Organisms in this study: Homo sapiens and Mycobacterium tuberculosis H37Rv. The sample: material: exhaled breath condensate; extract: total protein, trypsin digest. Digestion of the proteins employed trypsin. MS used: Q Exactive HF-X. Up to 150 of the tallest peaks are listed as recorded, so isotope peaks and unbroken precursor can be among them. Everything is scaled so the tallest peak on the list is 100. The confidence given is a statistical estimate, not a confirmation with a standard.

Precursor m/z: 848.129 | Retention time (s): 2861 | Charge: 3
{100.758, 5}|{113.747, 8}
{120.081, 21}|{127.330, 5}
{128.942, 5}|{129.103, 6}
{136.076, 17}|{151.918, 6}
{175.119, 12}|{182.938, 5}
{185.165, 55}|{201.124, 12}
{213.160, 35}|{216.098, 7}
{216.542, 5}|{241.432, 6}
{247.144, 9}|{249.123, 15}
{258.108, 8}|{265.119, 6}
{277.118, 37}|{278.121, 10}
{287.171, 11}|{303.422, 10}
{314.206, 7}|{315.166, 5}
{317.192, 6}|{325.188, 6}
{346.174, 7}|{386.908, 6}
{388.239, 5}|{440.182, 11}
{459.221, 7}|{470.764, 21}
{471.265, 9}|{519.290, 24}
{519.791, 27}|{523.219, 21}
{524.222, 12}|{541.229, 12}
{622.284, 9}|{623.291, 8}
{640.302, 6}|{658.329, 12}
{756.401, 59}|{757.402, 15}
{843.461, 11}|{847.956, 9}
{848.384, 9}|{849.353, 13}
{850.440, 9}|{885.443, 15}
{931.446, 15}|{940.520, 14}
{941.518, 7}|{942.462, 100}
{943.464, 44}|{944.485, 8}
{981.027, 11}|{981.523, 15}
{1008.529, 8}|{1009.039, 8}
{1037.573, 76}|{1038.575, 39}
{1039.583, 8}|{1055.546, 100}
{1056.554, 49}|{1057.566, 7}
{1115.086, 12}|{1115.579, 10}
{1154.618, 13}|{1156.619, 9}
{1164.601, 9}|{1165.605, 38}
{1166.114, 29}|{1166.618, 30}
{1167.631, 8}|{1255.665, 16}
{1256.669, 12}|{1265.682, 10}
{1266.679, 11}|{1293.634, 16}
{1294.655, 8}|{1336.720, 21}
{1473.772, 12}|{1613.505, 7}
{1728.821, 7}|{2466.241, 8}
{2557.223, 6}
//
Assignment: IVTGGVESALAAHAVEPPPSTLAAQR
Reliability: 0.90
Other possibilities: n/a
Molecular formula: C111H184N32O36
Calculated monoisotopic mass: 2541.3551 Da
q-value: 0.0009
Protein's organism: Mycobacterium tuberculosis
Order not fixed by the main ion series: I1-V2, G4-V6, E7-A12, V15-E16, P19-Q25
Identified fragments: 175.119: y1, 843.461: y8, 940.520: y9, 470.764: y9^2, 1037.573: y10, 519.290: y10^2, 1265.682: y12, 1336.720: y13, 1473.772: y14, 1008.529: y20^2, 1115.086: y23^2, 1165.605: y24^2, 213.160: b2, 314.206: b3, 185.165: a2, 216.098: internal TGG, 315.166: internal VTGG, 471.265: y9^2 iso1, 519.791: y10^2 iso1, 941.518: y9 iso1, 1009.039: y20^2 iso1, 1038.575: y10 iso1, 1039.583: y10 iso2, 1115.579: y23^2 iso1, 1166.114: y24^2 iso1, 1166.618: y24^2 iso2, 1266.679: y12 iso1
Probable co-eluting peptide: FEYTVIGEPVNEAAR, 2+, precursor 847.92. Ions: 277.118: b2, 317.192: y3, 440.182: b3, 541.229: b4, 756.401: y7, 885.443: y8, 942.462: y9, 1055.546: y10, 1154.618: y11, 1255.665: y12